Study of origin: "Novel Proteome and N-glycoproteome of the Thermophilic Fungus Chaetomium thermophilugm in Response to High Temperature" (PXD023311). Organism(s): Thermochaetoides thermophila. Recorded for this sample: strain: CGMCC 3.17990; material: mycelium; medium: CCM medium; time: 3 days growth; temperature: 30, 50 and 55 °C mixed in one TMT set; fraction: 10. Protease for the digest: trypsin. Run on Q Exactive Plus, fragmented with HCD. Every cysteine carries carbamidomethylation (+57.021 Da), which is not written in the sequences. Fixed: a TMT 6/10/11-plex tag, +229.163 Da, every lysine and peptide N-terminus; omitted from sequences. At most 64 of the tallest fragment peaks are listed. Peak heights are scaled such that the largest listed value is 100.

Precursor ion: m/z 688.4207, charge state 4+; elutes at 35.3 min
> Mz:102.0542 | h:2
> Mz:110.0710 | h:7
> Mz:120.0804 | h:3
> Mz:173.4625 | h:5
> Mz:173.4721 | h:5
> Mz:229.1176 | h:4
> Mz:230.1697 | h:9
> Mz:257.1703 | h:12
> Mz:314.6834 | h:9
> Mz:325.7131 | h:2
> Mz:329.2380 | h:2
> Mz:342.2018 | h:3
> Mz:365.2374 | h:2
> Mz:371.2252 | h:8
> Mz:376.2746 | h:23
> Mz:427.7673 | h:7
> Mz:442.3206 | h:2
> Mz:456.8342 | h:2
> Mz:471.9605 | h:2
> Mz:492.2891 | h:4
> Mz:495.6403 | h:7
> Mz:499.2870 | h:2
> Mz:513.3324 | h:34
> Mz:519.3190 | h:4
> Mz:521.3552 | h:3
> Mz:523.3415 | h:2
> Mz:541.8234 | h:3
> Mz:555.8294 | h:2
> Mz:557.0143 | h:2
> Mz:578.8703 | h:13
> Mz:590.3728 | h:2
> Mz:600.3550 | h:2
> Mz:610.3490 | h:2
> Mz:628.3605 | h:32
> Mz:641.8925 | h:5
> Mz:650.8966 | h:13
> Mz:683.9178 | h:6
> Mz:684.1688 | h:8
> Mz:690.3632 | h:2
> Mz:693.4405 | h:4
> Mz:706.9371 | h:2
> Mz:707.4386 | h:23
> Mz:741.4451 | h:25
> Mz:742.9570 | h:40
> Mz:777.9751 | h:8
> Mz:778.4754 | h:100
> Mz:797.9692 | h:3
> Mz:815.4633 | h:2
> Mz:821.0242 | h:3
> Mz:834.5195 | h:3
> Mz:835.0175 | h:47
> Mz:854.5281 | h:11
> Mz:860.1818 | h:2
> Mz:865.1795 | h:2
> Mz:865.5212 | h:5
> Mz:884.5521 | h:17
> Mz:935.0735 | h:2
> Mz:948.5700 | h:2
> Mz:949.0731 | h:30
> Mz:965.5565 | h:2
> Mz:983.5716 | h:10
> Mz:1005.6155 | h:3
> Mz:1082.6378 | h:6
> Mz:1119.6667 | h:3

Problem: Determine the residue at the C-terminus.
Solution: It is lysine (K).

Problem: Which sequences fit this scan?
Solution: VLKLEN[+0.9840]GSLAAIVEIIDHK, very high, 99%

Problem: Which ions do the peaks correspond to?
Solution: E immonium = 102.05, H immonium = 110.07, internal VE = 229.12, intact tag = 230.17, y2(2+) = 257.17, y3(2+) = 314.68, b1 = 329.24, internal IVE = 342.20, y4(2+) = 371.23, y1 = 376.27, y5(2+) = 427.77, b2 = 442.32, b4(2+) = 456.83, y6(2+) = 492.29, y2 = 513.33, b5(2+) = 521.36, y7(2+) = 541.82, b6(2+) = 578.87, y3-H2O = 610.35, y3 = 628.36, b8-H2O(2+) = 641.89, b8(2+) = 650.90, p-H2O(4+) = 683.92, p-NH3(4+) = 684.17, b9(2+) = 707.44, y4 = 741.45, b10(2+) = 742.96, b11(2+) = 778.48, y13(2+) = 797.97, b12(2+) = 835.02, y5 = 854.53, b13(2+) = 884.55, b14(2+) = 949.07, y6-H2O = 965.56, y6 = 983.57, b15(2+) = 1005.62, y7 = 1082.64, b17(2+) = 1119.67

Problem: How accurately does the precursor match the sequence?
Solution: Theoretical m/z = 688.4213, thus error = -0.9 ppm.

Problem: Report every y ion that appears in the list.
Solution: y1, y2, y3, y4, y5, y6, y7 and y13.

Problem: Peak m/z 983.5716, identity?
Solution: m/z 983.5716 is identified as y6, representing the last 6 residues (EIIDHK), charge 1+.